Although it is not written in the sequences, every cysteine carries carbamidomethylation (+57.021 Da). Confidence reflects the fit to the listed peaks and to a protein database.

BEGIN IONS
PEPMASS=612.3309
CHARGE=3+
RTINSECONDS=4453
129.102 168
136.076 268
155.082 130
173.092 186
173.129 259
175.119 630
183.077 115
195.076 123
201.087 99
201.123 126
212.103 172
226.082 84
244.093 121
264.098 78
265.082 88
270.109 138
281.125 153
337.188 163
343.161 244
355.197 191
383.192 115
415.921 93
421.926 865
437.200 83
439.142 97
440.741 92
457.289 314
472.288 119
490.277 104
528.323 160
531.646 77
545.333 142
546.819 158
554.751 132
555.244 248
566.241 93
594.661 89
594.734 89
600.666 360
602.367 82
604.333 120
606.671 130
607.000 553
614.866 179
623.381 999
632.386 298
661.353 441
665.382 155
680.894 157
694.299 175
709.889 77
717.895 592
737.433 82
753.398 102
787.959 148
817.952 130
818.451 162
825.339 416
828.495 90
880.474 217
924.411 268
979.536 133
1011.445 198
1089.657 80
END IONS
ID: EASILNDIVSQHAPGKR (confidence 99%)
Modifications: none
Calculated monoisotopic mass: 1833.9697 Da
Matched intensity: 33%
Order taken from the database: E1-A2, S3-I4, S10-Q11, P14-K16
Matched peaks:
  175.12 y1
  457.29 y4
  528.32 y5
  665.38 y6
  880.47 y8
  440.74 y8(2+)
  979.54 y9
  490.28 y9(2+)
  546.82 y10(2+)
  604.33 y11(2+)
  661.35 y12(2+)
  717.90 y13(2+)
  817.95 y15(2+)
  201.09 b2
  183.08 b2-H2O
  270.11 b3-H2O
  383.19 b4-H2O
  173.09 a2
  343.16 internal-LND
  818.45 y15(2+) isotope

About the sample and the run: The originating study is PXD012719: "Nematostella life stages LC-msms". Sampled organism(s): Nematostella vectensis. The protease here was trypsin. Data were collected with HCD fragmentation on Q Exactive.